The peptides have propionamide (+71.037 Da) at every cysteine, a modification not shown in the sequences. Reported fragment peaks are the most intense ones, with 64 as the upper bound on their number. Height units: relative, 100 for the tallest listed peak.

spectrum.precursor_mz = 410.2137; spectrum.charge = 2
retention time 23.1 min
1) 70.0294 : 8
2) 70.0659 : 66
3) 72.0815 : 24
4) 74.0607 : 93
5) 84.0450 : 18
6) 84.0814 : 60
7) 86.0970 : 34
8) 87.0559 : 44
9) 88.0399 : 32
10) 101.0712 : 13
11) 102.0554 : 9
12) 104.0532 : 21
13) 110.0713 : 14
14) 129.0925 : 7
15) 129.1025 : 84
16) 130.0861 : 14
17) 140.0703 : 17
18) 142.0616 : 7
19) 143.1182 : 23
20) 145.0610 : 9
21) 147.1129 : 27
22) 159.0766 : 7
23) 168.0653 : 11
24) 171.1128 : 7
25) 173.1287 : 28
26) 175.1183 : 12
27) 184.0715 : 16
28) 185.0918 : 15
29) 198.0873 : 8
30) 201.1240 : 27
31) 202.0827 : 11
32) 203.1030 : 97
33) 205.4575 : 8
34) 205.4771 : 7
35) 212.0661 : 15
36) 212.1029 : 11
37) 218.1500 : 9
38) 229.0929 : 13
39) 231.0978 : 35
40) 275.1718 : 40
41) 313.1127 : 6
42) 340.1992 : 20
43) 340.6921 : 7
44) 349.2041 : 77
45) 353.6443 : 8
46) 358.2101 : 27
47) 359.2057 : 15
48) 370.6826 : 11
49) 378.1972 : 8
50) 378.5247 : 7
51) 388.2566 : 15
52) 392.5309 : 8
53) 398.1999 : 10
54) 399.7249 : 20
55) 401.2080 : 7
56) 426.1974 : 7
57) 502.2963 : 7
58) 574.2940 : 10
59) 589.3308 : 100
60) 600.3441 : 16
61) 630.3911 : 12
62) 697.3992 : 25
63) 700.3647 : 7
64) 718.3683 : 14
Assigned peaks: {"74.0607": "a1", "84.0450": "E-H2O immonium", "84.0814": "K-NH3 immonium", "86.0970": "L/I immonium", "87.0559": "N immonium", "102.0554": "E immonium", "129.1025": "y1-H2O", "130.0861": "y1-NH3", "147.1129": "y1", "201.1240": "y2-NH3", "203.1030": "a2", "218.1500": "y2", "231.0978": "b2", "275.1718": "y3", "388.2566": "y4", "401.2080": "p-H2O++", "502.2963": "y5", "589.3308": "y6", "700.3647": "y7-H2O", "718.3683": "y7"}
Interpretation: TESNLGAK (very high, 99%)
Modified residues: none
Formula: C33H58N10O14
Theoretical neutral mass: 818.4134 Da
Error: -0.7 ppm
Intensity explained: 51%
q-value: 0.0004
Observed mass: 818.413 Da

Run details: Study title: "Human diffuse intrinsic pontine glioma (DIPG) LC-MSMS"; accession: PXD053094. Species sampled: Homo sapiens. The study examines how H3.3K27M oncohistones drive CREB5/ID1 expression to sustain stem-like states in diffuse intrinsic pontine glioma cells, and how CREB5 cooperates with BRG1. Flag-tag immunoprecipitation coupled with mass spectrometry was used to identify interaction partners of a Flag-tagged bait, compared with an empty-vector control. Sample details: material: anti-Flag immunoprecipitate from whole-cell lysate; extract: Flag affinity pull-down, SDS-PAGE gel bands. Protein digestion was performed with trypsin. How were the spectra acquired? On Q Exactive HF, using HCD.